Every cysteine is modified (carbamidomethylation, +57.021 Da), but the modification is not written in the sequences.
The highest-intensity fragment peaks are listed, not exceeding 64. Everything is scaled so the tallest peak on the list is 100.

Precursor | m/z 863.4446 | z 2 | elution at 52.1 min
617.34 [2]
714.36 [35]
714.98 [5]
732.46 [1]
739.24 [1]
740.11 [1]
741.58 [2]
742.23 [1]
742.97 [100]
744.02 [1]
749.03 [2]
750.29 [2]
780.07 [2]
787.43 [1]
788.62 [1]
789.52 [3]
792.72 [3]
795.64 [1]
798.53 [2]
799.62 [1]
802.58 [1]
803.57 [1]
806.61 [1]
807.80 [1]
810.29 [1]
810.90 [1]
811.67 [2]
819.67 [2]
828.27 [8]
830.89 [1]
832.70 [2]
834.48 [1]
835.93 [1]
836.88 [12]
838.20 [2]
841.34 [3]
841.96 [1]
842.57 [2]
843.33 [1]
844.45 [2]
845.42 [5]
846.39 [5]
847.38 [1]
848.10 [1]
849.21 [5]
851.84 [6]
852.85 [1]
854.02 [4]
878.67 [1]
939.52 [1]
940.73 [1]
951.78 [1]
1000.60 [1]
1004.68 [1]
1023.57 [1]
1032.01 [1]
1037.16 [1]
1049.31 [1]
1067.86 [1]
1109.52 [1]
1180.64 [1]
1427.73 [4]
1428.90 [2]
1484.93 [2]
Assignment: no peptide assigned

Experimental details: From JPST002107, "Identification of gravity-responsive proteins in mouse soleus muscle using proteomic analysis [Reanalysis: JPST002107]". The sample was taken from Mus musculus. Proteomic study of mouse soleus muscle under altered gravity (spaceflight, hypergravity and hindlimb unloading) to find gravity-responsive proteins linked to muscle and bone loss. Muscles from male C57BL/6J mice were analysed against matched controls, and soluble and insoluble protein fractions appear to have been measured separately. Conditions of this sample: strain: C57BL/6J; material: soleus muscle; treatment: hindlimb unloading. Protease: trypsin. Spectra were acquired on LTQ Orbitrap Elite. Fragment masses are of low resolution, good to about 0.5 m/z.